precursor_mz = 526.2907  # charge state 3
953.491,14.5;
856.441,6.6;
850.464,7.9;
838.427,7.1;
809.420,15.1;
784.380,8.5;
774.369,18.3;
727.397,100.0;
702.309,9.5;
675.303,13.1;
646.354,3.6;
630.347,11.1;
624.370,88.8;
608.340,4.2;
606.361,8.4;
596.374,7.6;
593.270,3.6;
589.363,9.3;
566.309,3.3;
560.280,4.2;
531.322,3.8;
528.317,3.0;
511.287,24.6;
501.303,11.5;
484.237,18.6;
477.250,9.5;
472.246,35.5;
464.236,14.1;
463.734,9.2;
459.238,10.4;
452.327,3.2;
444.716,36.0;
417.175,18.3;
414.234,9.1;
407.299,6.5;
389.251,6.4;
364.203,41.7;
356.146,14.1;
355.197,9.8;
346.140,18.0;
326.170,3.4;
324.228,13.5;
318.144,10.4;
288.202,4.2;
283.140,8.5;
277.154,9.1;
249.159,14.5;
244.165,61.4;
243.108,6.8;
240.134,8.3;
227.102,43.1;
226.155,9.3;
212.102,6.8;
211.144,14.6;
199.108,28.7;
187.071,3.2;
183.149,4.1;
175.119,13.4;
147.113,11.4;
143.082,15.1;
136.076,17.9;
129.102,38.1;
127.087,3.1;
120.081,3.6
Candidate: DGKPLLPEPEEKPK - 99%
Modified residues: none
Elemental formula: C71H117N17O23
Theoretical neutral mass: 1575.8508 Da
Precursor mass error: -0.3 ppm
Share of listed intensity explained: 61%
Cleavages seen: 8 of 13
Protein match: Calpastatin (CAST, P20810)
Order not fixed by the main ion series: D1-L5, E11-K12
Annotation:
953.491,14.5 [y(8)];
856.441,6.6 [y(7)];
850.464,7.9 [b(8)];
838.427,7.1 [y(7)-H2O];
809.420,15.1 [?];
784.380,8.5 [?];
774.369,18.3 [?];
727.397,100.0 [y(6)];
702.309,9.5 [?];
675.303,13.1 [?];
646.354,3.6 [?];
630.347,11.1 [y(5)];
624.370,88.8 [b(6)];
608.340,4.2 [?];
606.361,8.4 [b(6)-H2O];
596.374,7.6 [a(6)];
593.270,3.6 [?];
589.363,9.3 [?];
566.309,3.3 [?];
560.280,4.2 [?];
531.322,3.8 [?];
528.317,3.0 [?];
511.287,24.6 [b(5)];
501.303,11.5 [y(4)];
484.237,18.6 [internal-PEEK];
477.250,9.5 [y(8)^2];
472.246,35.5 [?];
464.236,14.1 [?];
463.734,9.2 [?];
459.238,10.4 [?];
452.327,3.2 [?];
444.716,36.0 [?];
417.175,18.3 [?];
414.234,9.1 [?];
407.299,6.5 [?];
389.251,6.4 [?];
364.203,41.7 [y(6)^2];
356.146,14.1 [internal-EPE];
355.197,9.8 [y(6)-H2O^2];
346.140,18.0 [?];
326.170,3.4 [?];
324.228,13.5 [internal-PLL];
318.144,10.4 [?];
288.202,4.2 [?];
283.140,8.5 [b(3)-H2O];
277.154,9.1 [?];
249.159,14.5 [?];
244.165,61.4 [y(2)];
243.108,6.8 [?];
240.134,8.3 [?];
227.102,43.1 [internal-PE];
226.155,9.3 [y(2)-H2O];
212.102,6.8 [?];
211.144,14.6 [internal-PL];
199.108,28.7 [internal-PE-CO];
187.071,3.2 [?];
183.149,4.1 [internal-PL-CO];
175.119,13.4 [?];
147.113,11.4 [y(1)];
143.082,15.1 [?];
136.076,17.9 [?];
129.102,38.1 [y(1)-H2O];
127.087,3.1 [?];
120.081,3.6 [?]

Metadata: This sample is of Homo sapiens origin. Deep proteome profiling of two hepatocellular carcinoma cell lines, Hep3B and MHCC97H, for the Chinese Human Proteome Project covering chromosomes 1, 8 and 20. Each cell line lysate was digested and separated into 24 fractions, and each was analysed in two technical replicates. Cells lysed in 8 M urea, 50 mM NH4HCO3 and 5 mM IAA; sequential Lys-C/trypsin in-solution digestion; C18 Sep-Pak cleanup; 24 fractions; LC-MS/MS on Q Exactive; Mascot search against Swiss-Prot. Sample conditions: run type: fraction series; strain: Hep3B; material: cells; health: hepatocellular carcinoma; method: Q Exactive, data-dependent LC-MS/MS; fraction: fraction 19. Note that fragmentation was by HCD.